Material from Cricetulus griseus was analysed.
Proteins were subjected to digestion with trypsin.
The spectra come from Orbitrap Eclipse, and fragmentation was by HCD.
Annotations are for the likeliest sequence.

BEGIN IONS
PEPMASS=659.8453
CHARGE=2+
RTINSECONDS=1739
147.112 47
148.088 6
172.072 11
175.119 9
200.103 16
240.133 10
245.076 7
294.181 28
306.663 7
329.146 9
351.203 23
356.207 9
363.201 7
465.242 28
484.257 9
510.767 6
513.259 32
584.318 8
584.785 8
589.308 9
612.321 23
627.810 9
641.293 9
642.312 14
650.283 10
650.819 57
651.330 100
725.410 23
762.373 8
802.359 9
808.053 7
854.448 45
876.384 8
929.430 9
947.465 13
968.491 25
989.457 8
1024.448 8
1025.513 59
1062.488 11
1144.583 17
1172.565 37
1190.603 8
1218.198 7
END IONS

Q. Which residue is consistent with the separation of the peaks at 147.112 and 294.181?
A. The distance between the peaks is 147.069, which fits the residue mass of phenylalanine (F), 147.068.

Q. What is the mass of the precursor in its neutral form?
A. A neutral mass of 1317.676 Da follows from (m/z − 1.00728) × 2.

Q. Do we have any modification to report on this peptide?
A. No reportable modification.

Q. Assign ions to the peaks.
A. y1 = 147.112 | y2 = 294.181 | y3 = 351.203 | y4 = 465.242 | b3 = 356.207 | b4 = 484.257 | b5 = 612.321 | b5^2+ = 306.663 | b6 = 725.410 | b6^2+ = 363.201 | b7 = 854.448 | b8 = 968.491 | b9 = 1025.513 | b9^2+ = 513.259 | b10 = 1172.565 | y10-18 = 1144.583 | precursor-17^2+ = 651.330 | internal NG = 172.072 | internal AQ = 200.103

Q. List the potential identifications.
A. RAQQQLENGFK 99%

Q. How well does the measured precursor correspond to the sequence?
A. -2.2 ppm, based on a calculated m/z of 659.8468.

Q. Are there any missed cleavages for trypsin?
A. 1 left uncut: after R1.